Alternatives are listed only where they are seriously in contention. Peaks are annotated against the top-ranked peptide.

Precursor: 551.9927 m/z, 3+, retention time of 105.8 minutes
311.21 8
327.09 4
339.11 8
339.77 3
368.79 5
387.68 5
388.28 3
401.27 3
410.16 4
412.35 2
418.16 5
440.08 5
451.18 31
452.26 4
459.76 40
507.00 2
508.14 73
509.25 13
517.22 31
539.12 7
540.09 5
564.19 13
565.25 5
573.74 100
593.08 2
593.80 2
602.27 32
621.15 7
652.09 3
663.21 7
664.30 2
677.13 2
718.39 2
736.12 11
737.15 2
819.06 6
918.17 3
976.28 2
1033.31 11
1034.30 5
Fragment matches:
573.74 → b8++
508.14 → y2
459.76 → b6++
602.27 → b9++
517.22 → b7++
451.18 → y1
509.25 → y2 M+1
736.12 → y4
1033.31 → b7
311.21 → y3++
621.15 → y3
1034.30 → b7 M+1
452.26 → y1 M+1
918.17 → b6
737.15 → y4 M+1
Assignment: (+304.21)-LEGTNVDLGK(+304.21), 0.99
Molecular formula: C60[13C]14H126N14[15N]4O23; Theoretical neutral mass: 1652.9594 Da; Error: -1.9 ppm; Share of listed intensity explained: 77%; Bond coverage: 4 of 9; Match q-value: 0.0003

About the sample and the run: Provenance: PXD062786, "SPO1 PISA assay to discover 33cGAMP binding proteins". Species of origin: Bacillus phage SPO1. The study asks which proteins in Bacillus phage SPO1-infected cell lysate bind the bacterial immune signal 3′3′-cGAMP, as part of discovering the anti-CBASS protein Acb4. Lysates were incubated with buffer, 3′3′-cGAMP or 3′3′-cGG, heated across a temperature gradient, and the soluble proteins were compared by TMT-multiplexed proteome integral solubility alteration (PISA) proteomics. Sample conditions: material: phage-infected cell lysate; extract: soluble protein after heat treatment (PISA); multiplexed conditions: buffer control, 3′3′-cGAMP 200 µM, 3′3′-cGG 200 µM; heat gradient 48–58 °C. The protease here was trypsin. Which instrument and fragmentation? Orbitrap Eclipse and CID. The fragment scans are low resolution (about ±0.5 m/z).